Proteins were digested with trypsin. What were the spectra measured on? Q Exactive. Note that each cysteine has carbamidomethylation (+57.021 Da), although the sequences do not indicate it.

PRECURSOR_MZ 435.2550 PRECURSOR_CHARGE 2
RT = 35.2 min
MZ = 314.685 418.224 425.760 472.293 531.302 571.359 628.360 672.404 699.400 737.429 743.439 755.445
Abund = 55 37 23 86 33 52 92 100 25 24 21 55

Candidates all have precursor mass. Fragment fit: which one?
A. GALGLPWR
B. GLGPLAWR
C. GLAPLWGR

The answer is GLAPLWGR, option C. Matched b and y ions per candidate: 2 for A, 1 for B and 4 for C.

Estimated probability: 0.99
Ion assignments: {"y5²⁺": 314.685, "y3": 418.224, "y5": 628.360, "y6": 699.400}